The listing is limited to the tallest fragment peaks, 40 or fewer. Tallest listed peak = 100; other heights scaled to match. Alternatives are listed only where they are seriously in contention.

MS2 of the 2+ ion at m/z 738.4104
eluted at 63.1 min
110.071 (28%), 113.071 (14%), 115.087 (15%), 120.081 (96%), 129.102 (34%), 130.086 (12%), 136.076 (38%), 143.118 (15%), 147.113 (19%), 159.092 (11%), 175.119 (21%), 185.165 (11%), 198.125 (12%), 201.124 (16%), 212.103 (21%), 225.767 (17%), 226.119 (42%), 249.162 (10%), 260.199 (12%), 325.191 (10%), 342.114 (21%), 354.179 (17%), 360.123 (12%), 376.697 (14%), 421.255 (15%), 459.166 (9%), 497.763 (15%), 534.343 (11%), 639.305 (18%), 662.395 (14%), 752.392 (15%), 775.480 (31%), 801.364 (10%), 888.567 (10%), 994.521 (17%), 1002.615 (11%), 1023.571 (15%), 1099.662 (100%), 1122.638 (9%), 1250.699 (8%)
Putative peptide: PQQVADYTLSLLK (99%)
PTMs: none
Elemental formula: C67H110N16O21
Calculated mass: 1474.8031 Da
Mass error: +2.1 ppm
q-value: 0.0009
Precursor neutral mass: 1474.806 Da
Order not fixed by the main ion series: P1-Q2, A5-D6, Y7-L11
Identified fragments:
129.102 → y_1-H2O
130.086 → y_1-NH3
136.076 → immonium Y
147.113 → y_1
198.125 → a_2
226.119 → b_2
260.199 → y_2
354.179 → b_3
639.305 → b_6
1023.571 → y_9
1122.638 → y_10
1250.699 → y_11

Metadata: Protease for the digest: trypsin. Fragmentation mode: HCD.